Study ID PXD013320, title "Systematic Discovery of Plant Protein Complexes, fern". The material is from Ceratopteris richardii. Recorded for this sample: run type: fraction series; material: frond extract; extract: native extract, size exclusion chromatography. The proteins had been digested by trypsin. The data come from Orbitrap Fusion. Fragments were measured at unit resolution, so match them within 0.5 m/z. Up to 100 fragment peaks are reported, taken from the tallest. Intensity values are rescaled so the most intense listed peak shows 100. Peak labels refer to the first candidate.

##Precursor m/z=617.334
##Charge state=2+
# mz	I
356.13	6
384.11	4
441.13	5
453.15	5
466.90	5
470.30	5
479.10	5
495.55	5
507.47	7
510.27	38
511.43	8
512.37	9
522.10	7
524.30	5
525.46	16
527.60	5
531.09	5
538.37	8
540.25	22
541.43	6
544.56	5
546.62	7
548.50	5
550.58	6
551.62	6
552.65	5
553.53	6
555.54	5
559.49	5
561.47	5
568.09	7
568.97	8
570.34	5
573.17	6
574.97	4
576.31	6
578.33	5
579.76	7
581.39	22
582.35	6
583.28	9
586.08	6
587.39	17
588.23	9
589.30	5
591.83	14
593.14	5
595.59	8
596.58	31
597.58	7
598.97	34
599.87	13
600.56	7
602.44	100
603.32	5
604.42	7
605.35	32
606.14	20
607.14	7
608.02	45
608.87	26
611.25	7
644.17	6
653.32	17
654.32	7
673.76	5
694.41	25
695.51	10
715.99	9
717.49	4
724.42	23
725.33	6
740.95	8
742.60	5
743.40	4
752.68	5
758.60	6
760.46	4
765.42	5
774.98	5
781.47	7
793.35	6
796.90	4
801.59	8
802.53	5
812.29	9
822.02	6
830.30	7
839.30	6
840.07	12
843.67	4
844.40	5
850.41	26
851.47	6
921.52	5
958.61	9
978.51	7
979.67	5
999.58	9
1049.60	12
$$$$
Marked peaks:
453.15,y3
510.27,y4
581.39,y5
694.41,y6
793.35,y7
850.41,y8
921.52,y9
978.51,y10
1049.60,y11
525.46,y11^2
540.25,b7
653.32,b8
724.42,b9
781.47,b10
512.37,a7
608.02,p-H2O^2
511.43,y4 13C
541.43,b7 13C
582.35,y5 13C
654.32,b8 13C
695.51,y6 13C
725.33,b9 13C
851.47,y8 13C
979.67,y10 13C
Candidate sequences:
  AIAGAGVLAGYDR 0.99
Modified residues: none
Chemical formula: C54H88N16O17
Monoisotopic mass: 1232.6513 Da
Protein match: ADP/ATP translocase (KP509_29G075000, A0A8T2RA63)
Location: 381-393
Protein's organism: Ceratopteris richardii
Observed mass: 1232.653 Da
Order taken from the database: A1-I2, Y11-R13